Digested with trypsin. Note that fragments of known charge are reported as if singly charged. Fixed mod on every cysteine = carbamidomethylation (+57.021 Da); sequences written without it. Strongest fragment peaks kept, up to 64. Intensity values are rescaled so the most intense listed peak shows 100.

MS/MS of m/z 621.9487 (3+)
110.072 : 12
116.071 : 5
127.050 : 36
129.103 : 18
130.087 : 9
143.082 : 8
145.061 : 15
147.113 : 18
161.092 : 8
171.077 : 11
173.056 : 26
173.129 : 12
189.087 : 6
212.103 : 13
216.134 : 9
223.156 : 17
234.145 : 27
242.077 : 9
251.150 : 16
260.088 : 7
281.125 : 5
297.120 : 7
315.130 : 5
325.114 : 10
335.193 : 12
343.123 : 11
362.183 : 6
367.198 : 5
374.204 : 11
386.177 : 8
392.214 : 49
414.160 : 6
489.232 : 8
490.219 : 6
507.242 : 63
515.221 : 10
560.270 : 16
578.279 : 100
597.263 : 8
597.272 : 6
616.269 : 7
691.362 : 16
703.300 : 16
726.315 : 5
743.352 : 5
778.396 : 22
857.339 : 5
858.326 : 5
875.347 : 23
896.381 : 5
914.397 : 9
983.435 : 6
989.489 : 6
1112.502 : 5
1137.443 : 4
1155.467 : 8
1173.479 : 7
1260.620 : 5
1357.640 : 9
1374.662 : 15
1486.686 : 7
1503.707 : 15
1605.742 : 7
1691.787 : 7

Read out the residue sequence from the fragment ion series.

Precursor (3+) at m/z 621.9487: neutral mass 1862.824 Da.

y series (read from the C-terminus; start 19.018, water plus a proton):
y1 147.113: +128.095 = K
y2 234.145: +87.032 = S
y3 335.193: +101.048 = T
y4 392.214: +57.021 = G
y5 507.242: +115.028 = tentatively D
y6 578.279: +71.037 = A
y7 691.362: +113.083 = L/I
y8 778.396: +87.034 = S
y10 989.489: +211.093 = perhaps N + P (order unknown)
y12 1260.620: +271.131 = perhaps D + R (order unknown)
y13 1374.662: +114.042 = N
y14 1503.707: +129.045 = E
y16 1691.787: +188.080 = perhaps G + M, or S + T (order unknown)
Last y ion to MH+: 172.04 = perhaps D + G (order unknown)

From a start of one proton (1.007), the b ions read from the N-terminal end:
b2 173.056: +172.049 = perhaps D + G (order unknown)
b3 260.088: +87.032 = S
b? 875.347: +615.259 = an unassigned stretch
b? 1173.479: +298.132 = an unassigned stretch

The complement of y 1503.707 lies 101.04 from b 260.088: T

Combined: (172.049 Da)STEN(271.131 Da)(211.093 Da)SLA(115.028 Da)GTSK. These steps give only the mass of each gap. Each L may be isoleucine.

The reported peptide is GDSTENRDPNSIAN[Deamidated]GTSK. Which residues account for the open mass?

172.049 Da is GD, whose residues add up to 172.048.
271.131 Da is RD, whose residues add up to 271.128.
211.093 Da is PN, whose residues add up to 211.096.
115.028 Da is N[Deamidated], whose residues add up to 115.027.
Calculated mass 1862.824 Da; observed 1862.824 Da.

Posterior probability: 99%
Fragment assignments:
- 578.279: y6
- 507.242: y5
- 392.214: y4
- 234.145: y2
- 173.056: b2
- 875.347: b8
- 778.396: y8
- 129.103: y1-H2O
- 147.113: y1
- 691.362: y7
- 560.270: y6-H2O
- 1503.707: y14
- 145.061: a2
- 1374.662: y13
- 212.103: int(PN)
- 335.193: y3
- 374.204: y4-H2O
- 171.077: int(ST-H2O)
- 343.123: b4-H2O
- 515.221: int(ENRD)
- 1357.640: y13-NH3
- 130.087: y1-NH3
- 216.134: y2-H2O
- 242.077: b3-H2O
- 1155.467: b11-H2O
- 489.232: y5-H2O
- 386.177: int(NRD)
- 161.092: int(ST-CO)
- 1173.479: b11
- 260.088: b3
- 616.269: p-NH3^3
- 1486.686: y14-NH3
- 1691.787: y16
- 989.489: y10
- 189.087: int(ST)
- 490.219: y5-NH3
- 414.160: int(DPNS)
- 743.352: y14-H2O^2
- 858.326: b8-NH3
- 1260.620: y12
- 857.339: b8-H2O